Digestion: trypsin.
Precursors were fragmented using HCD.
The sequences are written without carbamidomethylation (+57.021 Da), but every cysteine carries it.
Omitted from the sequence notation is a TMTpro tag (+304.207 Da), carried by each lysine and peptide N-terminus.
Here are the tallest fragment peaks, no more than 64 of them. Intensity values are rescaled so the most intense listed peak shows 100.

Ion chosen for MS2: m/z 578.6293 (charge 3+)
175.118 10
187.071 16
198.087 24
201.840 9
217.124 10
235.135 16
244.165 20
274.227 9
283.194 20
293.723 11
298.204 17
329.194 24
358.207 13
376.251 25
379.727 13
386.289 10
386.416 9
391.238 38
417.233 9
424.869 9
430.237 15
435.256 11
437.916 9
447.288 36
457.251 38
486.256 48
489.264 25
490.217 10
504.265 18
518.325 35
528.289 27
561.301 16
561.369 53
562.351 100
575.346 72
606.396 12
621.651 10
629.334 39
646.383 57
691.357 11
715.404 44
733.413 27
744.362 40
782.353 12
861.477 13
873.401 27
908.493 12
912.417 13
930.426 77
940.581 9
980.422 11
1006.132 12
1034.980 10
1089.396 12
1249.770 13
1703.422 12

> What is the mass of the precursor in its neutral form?
The calculation (m/z − 1.00728) × 3 returns 1732.866 Da.

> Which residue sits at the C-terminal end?
That is arginine (R).

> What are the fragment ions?
175.118,y1
187.071,internal GE
329.194,y3
376.251,b1
447.288,b2
457.251,y5
518.325,b3
528.289,y6
575.346,b4
629.334,y7
646.383,b5
715.404,b6-H2O
733.413,b6
744.362,y8
861.477,b8
873.401,y9
912.417,y10-H2O
930.426,y10

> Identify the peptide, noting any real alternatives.
#1 AAAGASAGEDTAGAGPR (near certain)

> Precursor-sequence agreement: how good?
Calculation gives m/z 578.6294, hence an error of -0.2 ppm.

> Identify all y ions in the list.
y1, y3, y5, y6, y7, y8, y9 and y10.

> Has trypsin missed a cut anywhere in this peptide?
No missed cleavages.

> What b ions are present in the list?
b1, b2, b3, b4, b5, b6 and b8.